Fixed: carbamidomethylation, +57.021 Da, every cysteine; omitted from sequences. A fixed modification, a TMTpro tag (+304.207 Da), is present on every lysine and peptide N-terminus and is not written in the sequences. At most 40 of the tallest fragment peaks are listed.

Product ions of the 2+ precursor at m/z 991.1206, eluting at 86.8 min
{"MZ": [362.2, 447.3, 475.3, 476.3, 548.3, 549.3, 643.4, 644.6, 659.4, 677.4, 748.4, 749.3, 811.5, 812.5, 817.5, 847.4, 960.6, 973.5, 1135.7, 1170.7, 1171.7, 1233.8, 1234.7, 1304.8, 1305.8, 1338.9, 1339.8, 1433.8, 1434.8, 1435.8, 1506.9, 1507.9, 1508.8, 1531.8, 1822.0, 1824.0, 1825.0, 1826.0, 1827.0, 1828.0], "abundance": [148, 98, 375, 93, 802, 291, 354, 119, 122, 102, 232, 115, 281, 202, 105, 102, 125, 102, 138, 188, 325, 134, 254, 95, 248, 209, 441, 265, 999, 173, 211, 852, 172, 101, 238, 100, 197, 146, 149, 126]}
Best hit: GLPAPAPLLVAEPK (0.99)
Modifications: only the fixed ones | Elemental formula: C81[13C]14H159N17[15N]4O23 | Monoisotopic mass: 1980.2269 Da | Error: -0.1 ppm | Bond coverage: 9 of 13 | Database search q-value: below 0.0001 | Taxon: Streptomyces formicae | Stretches of unproven order: P3-A4, P5-A6, P7-L8, P13-K14
Ions assigned: y2 (548.3); y3 (677.4); y4 (748.4); y5 (847.4); y6 (960.6); y8 (1170.7); y10 (1338.9); y12 (1506.9); b1 (362.2); b2 (475.3); b4 (643.4); b6 (811.5); b10 (1233.8); b11 (1304.8); b12 (1433.8); y3-H2O (659.4); a2 (447.3); b2+i (476.3); y2+i (549.3); b4+i (644.6); y4+i (749.3)

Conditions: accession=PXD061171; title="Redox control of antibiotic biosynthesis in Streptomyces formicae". Sampled organism(s): Streptomyces formicae. Recorded for this sample: material: whole-cell biomass; medium: SFM agar; time: 5 days growth. Cleavage enzyme: trypsin. Peptides were fragmented with CID and the spectra were recorded on Orbitrap Eclipse. Fragment masses are of low resolution, good to about 0.5 m/z.